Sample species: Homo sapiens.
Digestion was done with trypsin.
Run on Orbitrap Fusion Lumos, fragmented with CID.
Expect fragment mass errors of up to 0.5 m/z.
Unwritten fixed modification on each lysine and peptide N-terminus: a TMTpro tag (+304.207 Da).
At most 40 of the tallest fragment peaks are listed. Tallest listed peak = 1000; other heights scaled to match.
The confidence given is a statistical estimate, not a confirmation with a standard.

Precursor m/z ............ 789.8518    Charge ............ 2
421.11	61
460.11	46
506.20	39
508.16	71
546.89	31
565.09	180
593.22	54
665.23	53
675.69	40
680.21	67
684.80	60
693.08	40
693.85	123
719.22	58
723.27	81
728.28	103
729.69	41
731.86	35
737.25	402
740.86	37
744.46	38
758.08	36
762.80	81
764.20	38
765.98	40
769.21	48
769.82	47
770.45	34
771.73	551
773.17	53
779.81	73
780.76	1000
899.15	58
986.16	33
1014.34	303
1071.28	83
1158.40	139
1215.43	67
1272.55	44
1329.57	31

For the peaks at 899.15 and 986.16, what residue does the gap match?
The spacing of 87.01 matches serine (S), whose residue mass is 87.03.

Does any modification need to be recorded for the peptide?
Nope.

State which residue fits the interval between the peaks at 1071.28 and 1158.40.
The interval measures 87.12 and matches serine (S), residue mass 87.03.

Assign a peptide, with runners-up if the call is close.
GGSSSGGGYGSGGGGSS
Posterior probability: 0.99
Next best: none

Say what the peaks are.
421.11  y(6)
506.20  b(3)
508.16  y(7)
565.09  y(8)
593.22  b(4)
680.21  b(5)
719.22  b(6)-H2O
728.28  y(9)
737.25  b(6)
780.76  p-H2O++
899.15  y(12)
986.16  y(13)
1014.34  b(9)
1071.28  b(10)
1158.40  b(11)
1215.43  b(12)
1272.55  b(13)
1329.57  b(14)

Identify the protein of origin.
Keratin, type II cytoskeletal 2 epidermal (KRT2, P35908), residues 604 to 620.

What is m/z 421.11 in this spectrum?
It is y(6) at m/z 421.11: the last 6 residues (GGGGSS), charge 1+.